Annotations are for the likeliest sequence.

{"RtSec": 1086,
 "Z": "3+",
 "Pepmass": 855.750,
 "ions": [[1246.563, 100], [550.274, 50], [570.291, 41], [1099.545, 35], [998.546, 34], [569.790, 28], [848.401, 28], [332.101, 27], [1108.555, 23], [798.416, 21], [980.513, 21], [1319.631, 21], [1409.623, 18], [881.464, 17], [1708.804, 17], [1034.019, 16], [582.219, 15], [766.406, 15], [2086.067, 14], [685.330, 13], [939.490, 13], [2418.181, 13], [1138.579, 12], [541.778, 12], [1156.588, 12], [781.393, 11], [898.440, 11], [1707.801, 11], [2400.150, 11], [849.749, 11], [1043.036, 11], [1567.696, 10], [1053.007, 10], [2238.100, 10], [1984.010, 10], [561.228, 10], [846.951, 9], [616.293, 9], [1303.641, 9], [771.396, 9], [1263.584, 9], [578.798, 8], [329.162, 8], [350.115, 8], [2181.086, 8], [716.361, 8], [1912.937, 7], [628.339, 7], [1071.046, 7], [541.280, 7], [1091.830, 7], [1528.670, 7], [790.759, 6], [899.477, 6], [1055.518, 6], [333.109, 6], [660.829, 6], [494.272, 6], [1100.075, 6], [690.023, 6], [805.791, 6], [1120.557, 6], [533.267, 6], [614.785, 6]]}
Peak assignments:
582.219  y4
614.785  y11-H2O++
685.330  b6
781.393  b7-NH3
798.416  b7
849.749  p-H2O+++
881.464  b8-H2O
898.440  b17-H2O++
980.513  b9-H2O
998.546  b9
1034.019  b20-H2O++
1043.036  b20++
1053.007  y19-H2O++
1138.579  b11-H2O
1156.588  b11
1246.563  y11
1409.623  y12
1567.696  y14
1984.010  b19
2400.150  b22-H2O
2418.181  b22
Peptide matches:
1) TQVNQNITVTGYPGDKPVATM[+15.9949]WE 75%
2) TQVNQNITVTGYPGDKPVATMW[+15.9949]E 15%
These differ only in where the modification sits.
Protein's organism: Staphylococcus aureus

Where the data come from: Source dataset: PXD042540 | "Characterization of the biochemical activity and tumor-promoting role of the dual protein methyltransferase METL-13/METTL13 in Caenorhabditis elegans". The sample derives from Caenorhabditis elegans. The digestion used Glu-C.